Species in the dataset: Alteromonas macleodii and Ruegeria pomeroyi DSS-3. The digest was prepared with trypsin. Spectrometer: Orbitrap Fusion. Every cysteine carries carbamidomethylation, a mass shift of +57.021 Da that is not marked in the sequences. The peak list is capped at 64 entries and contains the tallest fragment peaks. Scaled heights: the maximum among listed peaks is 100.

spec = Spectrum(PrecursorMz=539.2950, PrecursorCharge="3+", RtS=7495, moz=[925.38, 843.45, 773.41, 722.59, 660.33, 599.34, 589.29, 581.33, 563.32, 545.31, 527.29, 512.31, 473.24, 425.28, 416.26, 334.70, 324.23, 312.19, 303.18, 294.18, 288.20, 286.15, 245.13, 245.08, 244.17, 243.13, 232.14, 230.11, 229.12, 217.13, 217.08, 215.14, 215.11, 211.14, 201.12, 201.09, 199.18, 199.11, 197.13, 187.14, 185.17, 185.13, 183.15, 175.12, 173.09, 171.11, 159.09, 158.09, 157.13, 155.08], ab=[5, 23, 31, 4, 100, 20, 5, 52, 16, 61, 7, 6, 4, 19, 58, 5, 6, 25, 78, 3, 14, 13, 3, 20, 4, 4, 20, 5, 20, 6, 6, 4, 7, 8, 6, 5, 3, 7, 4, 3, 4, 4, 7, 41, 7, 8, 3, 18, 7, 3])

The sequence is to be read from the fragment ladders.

A neutral mass of 1614.863 Da follows from the precursor at m/z 539.2950 with charge 3+.

y ladder (C-terminus first), start = water + proton (19.018):
y1 175.12: +156.10 = R
y2 232.14: +57.02 = G
y3 303.18: +71.04 = A
y4 416.26: +113.08 = L/I
y5 545.31: +129.05 = E
y6 660.33: +115.02 = D
y7 773.41: +113.08 = L/I
Delta (MH+ - last y): 842.46 = residues left unassigned

Stepping through the b ions from the N-terminus, beginning from a proton (1.007):
b2 199.11: +198.10 = a gap (could be P + T, in either order)
b3 312.19: +113.08 = L/I
b4 425.28: +113.09 = L/I
b5 512.31: +87.03 = S
b6 599.34: +87.03 = S
b8 843.45: +244.11 = a gap (could be F + P, or L/I + M, in either order)

Sequence with mass gaps: [gap 198.10]LLSS[gap 244.11]LDELAGR. L is written for L/I.

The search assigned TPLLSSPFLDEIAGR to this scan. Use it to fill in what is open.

198.10 Da is TP, whose residues add up to 198.100.
244.11 Da is PF, whose residues add up to 244.121.
Whole peptide: calculated 1614.862 Da, measured 1614.863.

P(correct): 0.99
Peak labels: 157.13: internal-IA-CO, 158.09: y1-NH3, 171.11: a2, 175.12: y1, 183.15: internal-PL-CO, 185.13: internal-IA, 199.11: b2, 201.12: internal-LS, 211.14: internal-PL, 215.11: y2-NH3, 215.14: internal-EI-CO, 217.08: internal-DE-CO, 217.13: internal-PF-CO, 229.12: internal-LD, 232.14: y2, 243.13: internal-EI, 245.08: internal-DE, 245.13: internal-PF, 286.15: y3-NH3, 294.18: b3-H2O, 303.18: y3, 312.19: b3, 324.23: internal-PLL, 416.26: y4, 425.28: b4, 512.31: b5, 527.29: y5-H2O, 545.31: y5, 581.33: b6-H2O, 599.34: b6, 660.33: y6, 773.41: y7, 843.45: b8